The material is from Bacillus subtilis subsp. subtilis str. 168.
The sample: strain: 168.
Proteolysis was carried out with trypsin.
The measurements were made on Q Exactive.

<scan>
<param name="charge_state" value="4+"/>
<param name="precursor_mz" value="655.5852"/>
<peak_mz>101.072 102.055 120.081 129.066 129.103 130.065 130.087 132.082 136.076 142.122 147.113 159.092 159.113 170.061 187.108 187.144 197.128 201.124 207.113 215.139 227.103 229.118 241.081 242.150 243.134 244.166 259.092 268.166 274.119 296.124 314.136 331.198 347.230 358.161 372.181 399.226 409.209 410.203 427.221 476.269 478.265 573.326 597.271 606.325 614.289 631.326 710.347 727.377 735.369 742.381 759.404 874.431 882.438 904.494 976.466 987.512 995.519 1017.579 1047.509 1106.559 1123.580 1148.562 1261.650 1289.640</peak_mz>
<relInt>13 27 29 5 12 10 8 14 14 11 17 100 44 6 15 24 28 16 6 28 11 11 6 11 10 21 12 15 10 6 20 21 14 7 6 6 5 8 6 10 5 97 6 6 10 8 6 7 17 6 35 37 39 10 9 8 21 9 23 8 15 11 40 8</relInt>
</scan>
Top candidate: ITAYADRLLEDLEELDWPESIK, almost certain, 99%
Modifications: none; Elemental formula: C118H183N27O40; Intensity explained: 60%; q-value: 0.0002; Protein: Leucine--tRNA ligase (leuS, P36430); Observed mass: 2618.312 Da
Fragment matches: 102.06 immonium E, 129.10 y(1)-H2O, 130.09 y(1)-NH3, 136.08 immonium Y, 147.11 y(1), 159.09 immonium W, 187.14 a(2), 197.13 b(2)-H2O, 201.12 int SI, 215.14 b(2), 227.10 int PE, 229.12 int DL, 241.08 int EE-H2O, 243.13 int LE, 259.09 int EE, 268.17 b(3)-H2O, 296.12 int PES-H2O, 314.14 int PES, 347.23 y(3), 358.16 int LED, 427.22 int PESI, 476.27 y(4), 573.33 y(5), 631.33 b(11)++, 742.38 y(6)-NH3, 759.40 y(6), 874.43 y(7), 904.49 b(8), 987.51 y(8), 1017.58 b(9), 1261.65 b(11)